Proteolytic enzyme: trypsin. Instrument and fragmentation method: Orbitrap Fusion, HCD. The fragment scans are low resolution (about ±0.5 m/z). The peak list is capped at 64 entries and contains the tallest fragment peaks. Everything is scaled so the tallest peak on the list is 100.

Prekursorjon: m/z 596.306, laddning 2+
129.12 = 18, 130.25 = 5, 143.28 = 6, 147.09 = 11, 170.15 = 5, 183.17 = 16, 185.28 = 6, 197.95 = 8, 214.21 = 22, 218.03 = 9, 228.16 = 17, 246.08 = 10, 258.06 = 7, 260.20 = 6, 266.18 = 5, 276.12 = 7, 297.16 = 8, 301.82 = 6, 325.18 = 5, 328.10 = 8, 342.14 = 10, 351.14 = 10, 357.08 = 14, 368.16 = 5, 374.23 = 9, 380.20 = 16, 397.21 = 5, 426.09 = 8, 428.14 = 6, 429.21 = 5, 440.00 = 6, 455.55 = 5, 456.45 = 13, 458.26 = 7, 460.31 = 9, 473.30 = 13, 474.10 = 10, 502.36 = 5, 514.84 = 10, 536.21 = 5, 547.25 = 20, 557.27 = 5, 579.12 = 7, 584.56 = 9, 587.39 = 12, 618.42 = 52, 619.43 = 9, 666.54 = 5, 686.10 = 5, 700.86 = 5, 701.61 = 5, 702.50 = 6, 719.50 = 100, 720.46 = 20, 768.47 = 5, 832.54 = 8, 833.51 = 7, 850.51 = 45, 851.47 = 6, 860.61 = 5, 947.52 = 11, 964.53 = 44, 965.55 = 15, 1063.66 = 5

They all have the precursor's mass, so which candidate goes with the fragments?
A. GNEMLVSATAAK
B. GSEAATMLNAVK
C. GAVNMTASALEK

GAVNMTASALEK (C).

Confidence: 0.99
Assignments:
- 129.12: b2
- 147.09: y1
- 228.16: b3
- 276.12: y2
- 325.18: b4-17
- 342.14: b4
- 460.31: y4
- 473.30: b5
- 547.25: y5
- 557.27: b6-17
- 587.39: prec-18(2+)
- 618.42: y6
- 619.43: y6 13C
- 702.50: y7-17
- 719.50: y7
- 720.46: y7 13C
- 832.54: y8-18
- 850.51: y8
- 851.47: y8 13C
- 947.52: y9-17
- 964.53: y9
- 965.55: y9 13C
- 1063.66: y10